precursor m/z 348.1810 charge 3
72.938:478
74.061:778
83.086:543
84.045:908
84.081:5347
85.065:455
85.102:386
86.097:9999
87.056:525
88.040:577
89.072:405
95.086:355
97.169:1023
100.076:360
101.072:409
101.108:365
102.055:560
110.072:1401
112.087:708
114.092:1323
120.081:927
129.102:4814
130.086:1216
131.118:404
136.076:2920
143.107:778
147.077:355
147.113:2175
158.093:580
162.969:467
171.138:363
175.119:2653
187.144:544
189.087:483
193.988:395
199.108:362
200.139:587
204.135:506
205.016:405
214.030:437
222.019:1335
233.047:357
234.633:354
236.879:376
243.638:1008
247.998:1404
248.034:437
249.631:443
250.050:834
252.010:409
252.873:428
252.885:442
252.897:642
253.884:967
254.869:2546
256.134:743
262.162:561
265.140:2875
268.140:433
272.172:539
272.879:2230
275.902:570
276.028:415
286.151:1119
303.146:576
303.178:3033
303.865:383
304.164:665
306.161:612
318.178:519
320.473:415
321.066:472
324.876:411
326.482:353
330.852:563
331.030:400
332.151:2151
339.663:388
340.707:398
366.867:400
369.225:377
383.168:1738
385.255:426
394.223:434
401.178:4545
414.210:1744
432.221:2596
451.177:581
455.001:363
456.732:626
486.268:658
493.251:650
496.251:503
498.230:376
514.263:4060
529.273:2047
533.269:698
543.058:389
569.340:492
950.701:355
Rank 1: ERDLPEQR
P(correct): 99%
Elemental formula: C42H71N15O16; Intensity explained: 41%; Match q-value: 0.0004; Observed mass: 1041.521 Da; Stretches of unproven order: E1-R2
Annotation:
84.05 immonium E-H2O
86.10 immonium L/I
88.04 immonium D
101.07 immonium Q
102.06 a1
112.09 immonium R-NH3
158.09 y1-NH3
175.12 y1
256.13 y4-H2O++
265.14 y4++
268.14 b2-H2O
286.15 b2
303.18 y2
306.16 b5++
383.17 b3-H2O
401.18 b3
414.21 y3-H2O
432.22 y3
486.27 a4
496.25 b4-H2O
514.26 b4
529.27 y4

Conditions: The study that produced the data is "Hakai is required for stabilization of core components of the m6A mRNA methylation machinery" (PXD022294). Sample: Drosophila melanogaster. Recorded for this sample: strain: S2R+; material: cells; genotype: control knockdown (lacZ dsRNA). Proteolytic enzyme: trypsin. Spectra were acquired by HCD fragmentation; the instrument was Q Exactive Plus.